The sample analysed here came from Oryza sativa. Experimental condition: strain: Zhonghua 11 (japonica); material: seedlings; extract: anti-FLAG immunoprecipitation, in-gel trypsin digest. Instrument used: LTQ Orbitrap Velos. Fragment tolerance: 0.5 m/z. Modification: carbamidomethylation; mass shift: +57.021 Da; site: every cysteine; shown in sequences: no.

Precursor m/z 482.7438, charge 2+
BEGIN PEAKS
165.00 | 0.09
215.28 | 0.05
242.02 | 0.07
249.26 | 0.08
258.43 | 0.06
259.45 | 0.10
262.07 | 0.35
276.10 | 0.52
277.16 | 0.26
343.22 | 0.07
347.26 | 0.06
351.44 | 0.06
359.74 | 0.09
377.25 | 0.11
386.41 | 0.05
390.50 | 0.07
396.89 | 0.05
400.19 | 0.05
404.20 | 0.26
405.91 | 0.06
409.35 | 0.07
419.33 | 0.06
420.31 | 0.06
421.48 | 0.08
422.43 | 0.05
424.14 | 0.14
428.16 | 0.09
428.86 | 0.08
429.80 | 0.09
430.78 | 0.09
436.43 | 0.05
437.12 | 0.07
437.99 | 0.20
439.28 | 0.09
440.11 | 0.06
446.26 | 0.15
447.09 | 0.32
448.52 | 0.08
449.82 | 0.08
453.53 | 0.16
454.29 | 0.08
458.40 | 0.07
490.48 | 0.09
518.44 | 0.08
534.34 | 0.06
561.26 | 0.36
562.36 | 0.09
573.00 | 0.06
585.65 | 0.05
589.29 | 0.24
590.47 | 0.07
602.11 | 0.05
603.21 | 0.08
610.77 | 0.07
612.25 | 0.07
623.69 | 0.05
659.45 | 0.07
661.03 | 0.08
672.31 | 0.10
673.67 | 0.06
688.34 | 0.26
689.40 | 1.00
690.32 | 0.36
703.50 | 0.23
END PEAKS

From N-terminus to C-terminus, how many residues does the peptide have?
8 residues long.

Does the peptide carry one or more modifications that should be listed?
Yes. To report: oxidation on M1.

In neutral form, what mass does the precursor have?
The neutral mass is 963.473 Da, from (m/z − 1.00728) × 2.

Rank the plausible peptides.
1. M(ox)QQLATEK	near certain, 99%

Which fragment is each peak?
{"y3": 377.25, "y5": 561.26, "y6": 689.40, "b3": 404.20, "b6-NH3": 672.31, "b2 or y2": 276.10, "y5 isotope": 562.36, "y6 isotope": 690.32}

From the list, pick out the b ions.
b3.

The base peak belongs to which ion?
What appears at m/z 689.40 is y6, namely the last 6 residues (QLATEK), charge 1+.

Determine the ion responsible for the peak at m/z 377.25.
Ion y3 is the peak at m/z 377.25: the last 3 residues (TEK), charge 1+.

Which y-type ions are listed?
y3, y5 and y6.